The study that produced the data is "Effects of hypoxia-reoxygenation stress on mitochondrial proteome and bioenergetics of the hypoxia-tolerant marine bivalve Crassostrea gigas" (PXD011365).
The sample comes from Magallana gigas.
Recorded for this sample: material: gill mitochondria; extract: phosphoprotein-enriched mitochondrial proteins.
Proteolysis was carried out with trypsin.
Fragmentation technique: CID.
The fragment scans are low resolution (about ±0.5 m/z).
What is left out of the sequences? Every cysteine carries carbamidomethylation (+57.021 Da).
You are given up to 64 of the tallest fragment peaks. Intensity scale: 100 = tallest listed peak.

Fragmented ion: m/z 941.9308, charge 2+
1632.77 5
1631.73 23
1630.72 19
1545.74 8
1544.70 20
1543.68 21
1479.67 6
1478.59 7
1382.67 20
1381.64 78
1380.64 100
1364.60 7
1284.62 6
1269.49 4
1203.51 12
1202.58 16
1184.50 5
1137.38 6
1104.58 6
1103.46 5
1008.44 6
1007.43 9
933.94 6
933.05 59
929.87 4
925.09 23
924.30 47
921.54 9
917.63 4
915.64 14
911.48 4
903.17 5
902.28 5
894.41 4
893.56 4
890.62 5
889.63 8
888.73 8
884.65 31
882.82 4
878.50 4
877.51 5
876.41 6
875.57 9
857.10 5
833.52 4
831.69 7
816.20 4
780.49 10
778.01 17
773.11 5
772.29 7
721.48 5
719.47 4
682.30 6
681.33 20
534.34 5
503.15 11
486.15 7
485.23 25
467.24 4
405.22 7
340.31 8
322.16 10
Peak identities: 1380.64 (y13); 1381.64 (y13 13C); 933.05 (precursor-H2O 2+); 884.65 (y16 2+); 485.23 (b4-H2O); 1631.73 (b15-H2O); 1543.68 (y14); 1544.70 (y14 13C); 681.33 (y7); 1630.72 (y15); 1202.58 (b10); 1203.51 (b10 13C); 503.15 (b4); 322.16 (b3-H2O); 780.49 (y8); 875.57 (y16-H2O 2+ or y9-H2O); 1007.43 (y10); 1478.59 (b12); 405.22 (y5); 772.29 (y14 2+); 682.30 (y7 13C); 1008.44 (y10 13C); 1479.67 (b12 13C); 1184.50 (b10-H2O); 534.34 (y6); 1103.46 (b9); 893.56 (y9)
Assignment: DHSYPFENLVFEGGGSK
Match probability: 0.99
Other possibilities: none in contention
PTMs: none
Share of listed intensity explained: 64%
Bonds covered: 10 of 16
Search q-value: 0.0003
Neutral mass: 1881.847 Da
Order not fixed by the main ion series: P5-E7, G13-K17